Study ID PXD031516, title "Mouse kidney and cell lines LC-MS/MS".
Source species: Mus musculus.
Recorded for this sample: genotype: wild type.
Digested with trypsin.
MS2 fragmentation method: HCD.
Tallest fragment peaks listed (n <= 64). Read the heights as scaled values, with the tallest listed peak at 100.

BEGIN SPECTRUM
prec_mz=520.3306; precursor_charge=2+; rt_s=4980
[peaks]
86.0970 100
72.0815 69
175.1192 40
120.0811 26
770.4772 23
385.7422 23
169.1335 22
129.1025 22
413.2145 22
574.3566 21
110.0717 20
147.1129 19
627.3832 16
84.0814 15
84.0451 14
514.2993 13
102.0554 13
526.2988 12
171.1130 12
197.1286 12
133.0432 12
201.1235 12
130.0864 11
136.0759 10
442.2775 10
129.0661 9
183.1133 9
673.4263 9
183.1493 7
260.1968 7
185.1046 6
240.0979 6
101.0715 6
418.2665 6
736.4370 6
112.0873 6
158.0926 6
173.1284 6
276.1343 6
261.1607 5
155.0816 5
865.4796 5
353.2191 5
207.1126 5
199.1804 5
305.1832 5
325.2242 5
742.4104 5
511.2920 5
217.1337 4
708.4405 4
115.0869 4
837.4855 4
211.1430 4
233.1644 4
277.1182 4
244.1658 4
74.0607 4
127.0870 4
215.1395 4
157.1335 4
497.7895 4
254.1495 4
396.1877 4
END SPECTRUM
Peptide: LGVPVGVLSAK
ID confidence: 0.99
Precursor error: +2.8 ppm
Matched intensity: 50%
Bond coverage: 7 of 10
Protein: Fanconi anemia group A protein homolog (Fanca, Q9JL70)
Species: Mus musculus
Measured neutral mass: 1038.647 Da
Residues whose order the peaks leave open: L1-G2, G6-V7, S9-A10
Labelled peaks: 72.0815 [imm(V)]; 84.0814 [imm(K-17)]; 86.0970 [imm(L/I)]; 129.1025 [y1-18]; 130.0864 [y1-17]; 147.1129 [y1]; 169.1335 [internal VP-28]; 171.1130 [b2]; 197.1286 [internal VP]; 201.1235 [y2-17]; 254.1495 [internal GVP]; 305.1832 [y3]; 353.2191 [internal GVPV]; 385.7422 [y8^2]; 418.2665 [y4]; 574.3566 [y6]; 673.4263 [y7]; 770.4772 [y8]